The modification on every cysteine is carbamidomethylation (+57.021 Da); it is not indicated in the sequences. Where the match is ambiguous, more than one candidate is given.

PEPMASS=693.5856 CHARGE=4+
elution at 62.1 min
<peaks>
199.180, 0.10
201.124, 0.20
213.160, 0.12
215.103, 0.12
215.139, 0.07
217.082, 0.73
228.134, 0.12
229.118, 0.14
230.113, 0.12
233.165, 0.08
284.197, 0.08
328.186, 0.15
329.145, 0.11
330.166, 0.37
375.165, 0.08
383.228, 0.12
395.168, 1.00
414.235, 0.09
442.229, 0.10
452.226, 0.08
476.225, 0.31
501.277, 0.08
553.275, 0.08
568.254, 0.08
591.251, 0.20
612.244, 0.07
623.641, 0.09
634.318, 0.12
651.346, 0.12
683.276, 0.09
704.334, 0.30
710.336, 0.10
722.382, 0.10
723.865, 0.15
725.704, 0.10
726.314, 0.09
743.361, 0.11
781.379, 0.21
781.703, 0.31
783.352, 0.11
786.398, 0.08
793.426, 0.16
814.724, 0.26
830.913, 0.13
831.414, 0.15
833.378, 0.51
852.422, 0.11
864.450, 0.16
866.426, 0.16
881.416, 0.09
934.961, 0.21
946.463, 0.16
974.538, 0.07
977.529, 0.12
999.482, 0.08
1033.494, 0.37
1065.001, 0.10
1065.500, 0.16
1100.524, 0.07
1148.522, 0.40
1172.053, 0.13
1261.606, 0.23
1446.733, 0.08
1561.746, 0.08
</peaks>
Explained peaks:
y3+ 476.225
y4+ 591.251
y5+ 704.334
y6+ 833.378
y7+ 946.463
y8+ 1033.494
y9+ 1148.522
y10+ 1261.606
y12+ 1446.733
y12++ 723.865
y13+ 1561.746
y13++ 781.379
y14++ 830.913
y15++ 866.426
y16++ 934.961
y16+++ 623.641
y17++ 999.482
y18++ 1065.001
y18+++ 710.336
y19+++ 743.361
y20++ 1172.053
y20+++ 781.703
y21+++ 814.724
y22+++ 852.422
b2+ 217.082
b3+ 330.166
int. SI 201.124
int. LV 213.160
int. VD 215.103
int. DL 229.118
int. DLV 328.186
int. N(deam)GKL 414.235
y14++ isotope 831.414
y18++ isotope 1065.500
Proposed peptide: TDLVDVMEHAVN(deam)GKLDSIELDWDR
Confidence: confident
Theoretical neutral mass: 2770.3120 Da
Precursor mass error: +0.5 ppm
Cleavages seen: 19 of 23
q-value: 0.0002
Protein: Phosphoribosylamine--glycine ligase (purD, Q0KD60)
Position in protein: 303-326
Precursor neutral mass: 2770.313 Da

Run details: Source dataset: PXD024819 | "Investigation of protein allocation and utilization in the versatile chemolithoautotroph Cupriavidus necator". Source organism: Cupriavidus necator H16. The sample: strain: H16 (DSM 428); genome: GCA_000009285.2; material: whole cells; setting: chemostat steady state; medium: minimal medium, ammonium limitation (fructose carbon source); dilution rate: 0.20 per hour. Digestion enzyme: trypsin. Mass spectrometer: Q Exactive HF. Fragmentation method: HCD.